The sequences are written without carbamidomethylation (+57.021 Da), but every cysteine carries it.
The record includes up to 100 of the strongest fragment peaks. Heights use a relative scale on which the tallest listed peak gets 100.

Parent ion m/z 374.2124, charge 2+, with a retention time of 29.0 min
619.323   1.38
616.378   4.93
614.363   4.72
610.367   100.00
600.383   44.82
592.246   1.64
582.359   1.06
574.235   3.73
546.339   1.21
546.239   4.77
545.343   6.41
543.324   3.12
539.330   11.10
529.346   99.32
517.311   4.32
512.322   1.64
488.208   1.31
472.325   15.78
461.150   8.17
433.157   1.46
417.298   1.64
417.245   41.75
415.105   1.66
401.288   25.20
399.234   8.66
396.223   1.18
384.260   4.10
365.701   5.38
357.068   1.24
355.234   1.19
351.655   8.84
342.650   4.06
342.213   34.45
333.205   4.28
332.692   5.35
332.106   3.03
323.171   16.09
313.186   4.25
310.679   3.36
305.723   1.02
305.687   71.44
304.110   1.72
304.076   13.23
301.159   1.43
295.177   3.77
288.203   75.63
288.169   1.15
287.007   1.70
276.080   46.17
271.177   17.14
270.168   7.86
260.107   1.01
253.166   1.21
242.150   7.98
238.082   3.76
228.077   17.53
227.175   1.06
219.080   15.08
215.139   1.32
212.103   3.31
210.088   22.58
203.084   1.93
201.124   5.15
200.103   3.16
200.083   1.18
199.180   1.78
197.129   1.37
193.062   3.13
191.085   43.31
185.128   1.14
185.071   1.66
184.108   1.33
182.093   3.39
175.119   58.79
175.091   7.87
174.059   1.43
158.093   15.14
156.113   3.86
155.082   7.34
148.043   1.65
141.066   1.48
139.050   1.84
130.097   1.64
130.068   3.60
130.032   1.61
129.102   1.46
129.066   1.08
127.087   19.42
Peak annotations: 175.119 y1 | 288.203 y2 | 401.288 y3 | 472.325 y4 | 529.346 y5 | 600.383 y6 | 219.080 b2 | 158.093 y1-NH3 | 271.177 y2-NH3 | 384.260 y3-NH3 | 512.322 y5-NH3 | 155.082 b2-CH4SO | 212.103 b3-CH4SO | 396.223 b5-CH4SO | 191.085 a2 | 342.213 prec-CH4SO++ | 365.701 prec-NH3++ | 129.066 int AG | 185.128 int AL | 199.180 int LL-CO | 200.103 int AGA | 227.175 int LL | 242.150 int GAL | 313.186 int AGAL | 355.234 int GALL
ID: M[+15.9949]AGALLR
Assignment confidence: high
Other contenders: none in contention
Elemental formula: C31H58N10O9S
Mass error: -0.9 ppm
Bond coverage: 6 of 6
Residues the ladder does not order: none

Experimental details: Sample origin: Homo sapiens. Experimental condition: material: lens fiber cells; extract: urea-insoluble fraction. The protease here was trypsin. Acquired on Q Exactive with HCD.